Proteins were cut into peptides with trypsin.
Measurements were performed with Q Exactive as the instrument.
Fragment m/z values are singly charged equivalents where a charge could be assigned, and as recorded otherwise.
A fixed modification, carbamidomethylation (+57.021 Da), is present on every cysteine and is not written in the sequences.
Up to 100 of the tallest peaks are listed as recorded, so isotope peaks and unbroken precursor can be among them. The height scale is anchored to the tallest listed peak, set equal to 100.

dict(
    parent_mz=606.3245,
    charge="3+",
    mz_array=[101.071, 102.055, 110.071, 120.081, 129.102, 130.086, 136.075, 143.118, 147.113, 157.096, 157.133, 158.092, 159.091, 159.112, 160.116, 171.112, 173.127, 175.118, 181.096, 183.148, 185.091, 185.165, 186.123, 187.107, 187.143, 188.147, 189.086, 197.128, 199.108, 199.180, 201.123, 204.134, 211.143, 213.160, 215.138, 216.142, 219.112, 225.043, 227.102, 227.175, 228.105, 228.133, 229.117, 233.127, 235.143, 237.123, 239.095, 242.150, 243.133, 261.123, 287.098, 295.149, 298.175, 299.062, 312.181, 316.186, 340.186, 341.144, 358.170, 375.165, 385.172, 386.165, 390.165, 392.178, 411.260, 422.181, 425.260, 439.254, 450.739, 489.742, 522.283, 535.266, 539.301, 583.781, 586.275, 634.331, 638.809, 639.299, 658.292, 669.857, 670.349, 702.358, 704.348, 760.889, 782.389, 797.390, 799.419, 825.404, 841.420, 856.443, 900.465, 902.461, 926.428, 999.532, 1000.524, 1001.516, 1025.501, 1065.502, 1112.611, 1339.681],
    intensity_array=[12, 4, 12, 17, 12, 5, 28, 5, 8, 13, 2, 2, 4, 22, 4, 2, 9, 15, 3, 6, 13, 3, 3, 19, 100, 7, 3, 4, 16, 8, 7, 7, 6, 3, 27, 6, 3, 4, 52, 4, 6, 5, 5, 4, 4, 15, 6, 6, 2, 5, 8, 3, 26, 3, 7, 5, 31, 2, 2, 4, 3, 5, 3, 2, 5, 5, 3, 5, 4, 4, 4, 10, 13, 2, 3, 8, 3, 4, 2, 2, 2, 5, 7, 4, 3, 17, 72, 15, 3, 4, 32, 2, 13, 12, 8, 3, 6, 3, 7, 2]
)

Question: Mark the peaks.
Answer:
ion	m/z
imm E	102.055
imm H	110.071
imm Y	136.075
y1-17	158.092
internal TP-28	171.112
internal VT-28	173.127
y1	175.118
internal TP-18	181.096
internal IV-28	185.165
a2	187.143
a2 13C	188.147
b2-18	197.128
internal TP	199.108
internal VT	201.123
internal IV	213.160
b2	215.138
b2 13C	216.142
internal PE	227.102
internal PE 13C	228.105
internal NI	228.133
internal YP-28	233.127
internal EI	243.133
internal YP	261.123
y2-17	295.149
b3-18	298.175
y2	312.181
b3	316.186
internal PEI	340.186
internal PYN	375.165
internal YPE	390.165
internal IVTP	411.260
y3	425.260
internal PEIV	439.254
y7(2+)	450.739
y4-17	522.283
y4	539.301
y11(2+)	669.857
y5	702.358
y6-17	782.389
y6	799.419
y7	900.465
y8	999.532
y9	1112.611

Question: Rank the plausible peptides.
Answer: TLTYPEIVTPYNIHR
Est. probability: 99%

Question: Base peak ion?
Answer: The identity of the m/z 187.143 peak is a2: the first 2 residues (TL), charge 1+, minus CO.